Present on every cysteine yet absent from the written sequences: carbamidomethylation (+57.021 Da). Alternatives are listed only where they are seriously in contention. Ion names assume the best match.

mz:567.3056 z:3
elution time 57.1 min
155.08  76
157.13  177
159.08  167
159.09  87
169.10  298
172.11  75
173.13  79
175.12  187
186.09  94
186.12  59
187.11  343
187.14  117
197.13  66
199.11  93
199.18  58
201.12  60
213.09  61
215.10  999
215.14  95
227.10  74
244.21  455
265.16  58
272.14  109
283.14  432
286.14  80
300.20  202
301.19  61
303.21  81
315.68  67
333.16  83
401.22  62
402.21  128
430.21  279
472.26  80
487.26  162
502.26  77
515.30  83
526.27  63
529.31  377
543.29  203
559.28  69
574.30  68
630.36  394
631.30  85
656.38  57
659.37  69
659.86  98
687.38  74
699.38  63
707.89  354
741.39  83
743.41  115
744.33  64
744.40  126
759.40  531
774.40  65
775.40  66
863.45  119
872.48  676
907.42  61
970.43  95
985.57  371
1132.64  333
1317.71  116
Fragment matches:
mz,ion
155.08,internal PG
169.10,internal AP
186.09,internal GQ
187.11,a(2)
199.11,internal TP
215.10,b(2)
227.10,internal PE
265.16,y(4)^2
283.14,internal PGQ
286.14,b(3)
303.21,y(2)
315.68,y(5)^2
333.16,internal GQF
430.21,internal PGQF
472.26,y(12)^3
529.31,y(4)
543.29,internal PGQFI
630.36,y(5)
656.38,internal PGQFII
659.37,y(11)^2
659.86,y(11)^2+i
699.38,y(12)-NH3^2
707.89,y(12)^2
741.39,y(6)-H2O
743.41,y(13)^2
759.40,y(6)
872.48,y(7)
985.57,y(8)
1132.64,y(9)
1317.71,y(11)
Likeliest peptide: VDAPGQFIIETPERK (99%)
PTMs: none | Chemical formula: C76H122N20O24 | Species: Entamoeba histolytica | Measured neutral mass: 1698.895 Da | Order not shown by the fragments: V1-D2, G5-Q6, P12-E13, R14-K15

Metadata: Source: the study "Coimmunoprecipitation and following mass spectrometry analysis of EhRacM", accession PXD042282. The sample originates from Entamoeba histolytica HM-1:IMSS. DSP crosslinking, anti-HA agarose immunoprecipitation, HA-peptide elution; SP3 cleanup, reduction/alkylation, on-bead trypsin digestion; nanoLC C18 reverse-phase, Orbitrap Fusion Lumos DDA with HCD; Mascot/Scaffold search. The sample: strain: HM-1:IMSS; material: trophozoites; genotype: HA-EhRacM overexpression; treatment: DSP crosslinking; medium: BIS medium; extract: anti-HA co-immunoprecipitation eluate. Enzyme: trypsin. The mass spectrometer was Orbitrap Fusion Lumos.